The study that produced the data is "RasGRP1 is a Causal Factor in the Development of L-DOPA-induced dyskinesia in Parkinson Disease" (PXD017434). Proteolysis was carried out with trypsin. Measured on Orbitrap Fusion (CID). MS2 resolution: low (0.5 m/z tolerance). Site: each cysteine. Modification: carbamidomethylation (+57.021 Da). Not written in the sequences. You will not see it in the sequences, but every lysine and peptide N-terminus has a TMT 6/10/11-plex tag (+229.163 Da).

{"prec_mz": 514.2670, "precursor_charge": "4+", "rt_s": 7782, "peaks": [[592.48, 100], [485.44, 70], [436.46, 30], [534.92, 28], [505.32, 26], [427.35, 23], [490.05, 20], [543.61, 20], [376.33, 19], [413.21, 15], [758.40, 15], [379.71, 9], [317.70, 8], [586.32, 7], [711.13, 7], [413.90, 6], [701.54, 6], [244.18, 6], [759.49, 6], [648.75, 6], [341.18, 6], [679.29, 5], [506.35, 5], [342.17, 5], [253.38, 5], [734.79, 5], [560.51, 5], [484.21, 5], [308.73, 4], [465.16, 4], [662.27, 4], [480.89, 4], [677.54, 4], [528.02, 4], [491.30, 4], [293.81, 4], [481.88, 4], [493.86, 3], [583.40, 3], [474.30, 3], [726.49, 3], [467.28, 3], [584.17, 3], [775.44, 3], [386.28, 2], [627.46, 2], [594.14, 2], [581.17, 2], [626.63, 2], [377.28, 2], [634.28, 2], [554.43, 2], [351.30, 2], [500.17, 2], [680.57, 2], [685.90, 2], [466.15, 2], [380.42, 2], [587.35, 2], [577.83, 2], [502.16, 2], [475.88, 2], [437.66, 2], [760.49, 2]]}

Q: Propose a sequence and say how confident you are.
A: M[Oxidation]QSFSEVELHNMK (prob. 0.90)

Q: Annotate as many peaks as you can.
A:
* 376.33 = y1
* 379.71 = y4++
* 436.46 = y5++
* 505.32 = b2
* 506.35 = b2 isotope
* 592.48 = b8++ or b3
* 758.40 = y4
* 759.49 = y4 isotope

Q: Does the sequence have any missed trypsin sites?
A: There are none.

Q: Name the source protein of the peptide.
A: Dystroglycan 1 (Dag1, Q62165), residues 212 to 224.

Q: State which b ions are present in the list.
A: b2.